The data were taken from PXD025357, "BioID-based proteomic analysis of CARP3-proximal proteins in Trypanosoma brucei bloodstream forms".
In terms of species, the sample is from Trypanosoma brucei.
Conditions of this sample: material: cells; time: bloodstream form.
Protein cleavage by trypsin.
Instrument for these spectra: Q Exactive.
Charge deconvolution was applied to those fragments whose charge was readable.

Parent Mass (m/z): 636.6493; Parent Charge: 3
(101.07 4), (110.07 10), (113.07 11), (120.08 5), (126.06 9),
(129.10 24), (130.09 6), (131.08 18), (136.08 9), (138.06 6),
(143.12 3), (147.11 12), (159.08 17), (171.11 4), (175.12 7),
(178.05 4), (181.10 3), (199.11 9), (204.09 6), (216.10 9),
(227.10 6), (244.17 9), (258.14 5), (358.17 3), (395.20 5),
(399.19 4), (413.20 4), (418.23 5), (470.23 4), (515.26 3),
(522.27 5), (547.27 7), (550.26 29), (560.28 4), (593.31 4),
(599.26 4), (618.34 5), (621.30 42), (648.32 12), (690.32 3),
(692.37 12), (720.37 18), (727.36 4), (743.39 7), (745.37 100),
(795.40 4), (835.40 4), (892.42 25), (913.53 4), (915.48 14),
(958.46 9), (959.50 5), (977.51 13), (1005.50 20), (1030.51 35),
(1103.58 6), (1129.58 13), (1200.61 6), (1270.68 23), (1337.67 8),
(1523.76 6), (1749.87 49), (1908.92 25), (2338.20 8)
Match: GTPESVHAVN(+0.98)GLPTEAAEK (confident)
Modifications: deamidation on N10; Molecular formula: C81H130N22O31; Precursor mass error: -0.6 ppm; Explained intensity: 61%; Bond coverage: 11 of 18; Protein's organism: Trypanosoma brucei
Assignments: 745.37 = y7, 1749.87 = y17, 621.30 = int PESVHA, 1030.51 = y10, 550.26 = int PESVH, 129.10 = y1-H2O, 131.08 = a2, 159.08 = b2, 915.48 = y9, 1129.58 = y11, 648.32 = y6, 147.11 = y1, 110.07 = imm H, 199.11 = int TP, 1337.67 = y13, 547.27 = y5, 1200.61 = y12, 130.09 = y1-NH3, 227.10 = int PE, 258.14 = y2-H2O, 418.23 = y4, 171.11 = int AV, 599.26 = int PTEAAE, 727.36 = y7-H2O, 399.19 = int PTEA, 470.23 = int PTEAA, 413.20 = int PESV, 690.32 = b7-H2O, 181.10 = int TP-H2O, 143.12 = int AV-CO